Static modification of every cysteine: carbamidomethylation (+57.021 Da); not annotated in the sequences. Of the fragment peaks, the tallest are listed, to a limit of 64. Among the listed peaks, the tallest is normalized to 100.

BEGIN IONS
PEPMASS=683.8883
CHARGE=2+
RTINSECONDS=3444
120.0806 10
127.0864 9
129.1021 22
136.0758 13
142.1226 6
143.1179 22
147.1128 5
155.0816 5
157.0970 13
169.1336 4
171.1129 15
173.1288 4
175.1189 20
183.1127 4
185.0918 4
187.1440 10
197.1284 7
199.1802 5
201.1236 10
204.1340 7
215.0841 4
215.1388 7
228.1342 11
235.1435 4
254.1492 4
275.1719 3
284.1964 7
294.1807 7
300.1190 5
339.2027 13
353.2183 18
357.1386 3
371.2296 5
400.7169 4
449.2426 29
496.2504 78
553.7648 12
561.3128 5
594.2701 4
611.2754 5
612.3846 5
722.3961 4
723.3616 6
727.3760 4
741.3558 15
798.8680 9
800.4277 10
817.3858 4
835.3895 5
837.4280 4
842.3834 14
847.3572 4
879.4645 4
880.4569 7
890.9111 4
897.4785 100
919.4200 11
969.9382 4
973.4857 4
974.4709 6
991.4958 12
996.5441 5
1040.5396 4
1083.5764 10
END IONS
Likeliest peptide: GILSVPPVINSDR
Probability: 99%
Alternatives: nothing close
Modified residues: none
Chemical formula: C60H103N17O19
Monoisotopic mass: 1365.7616 Da
Bond coverage: 6 of 12
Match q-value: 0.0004
Annotation: 143.1179 -> a(2), 171.1129 -> b(2), 175.1189 -> y(1), 284.1964 -> b(3), 294.1807 -> int. VPP, 353.2183 -> b(4)-18, 371.2296 -> b(4), 400.7169 -> y(7)^2+, 449.2426 -> y(8)^2+, 800.4277 -> y(7), 879.4645 -> y(8)-18, 880.4569 -> y(8)-17, 897.4785 -> y(8), 996.5441 -> y(9), 1083.5764 -> y(10)

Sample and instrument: Conditions of this sample: organism: Metallosphaera javensis; material: whole cells; treatment: none (host monoculture). The protease here was trypsin. Precursors were fragmented using HCD; instrument: Orbitrap Exploris 480.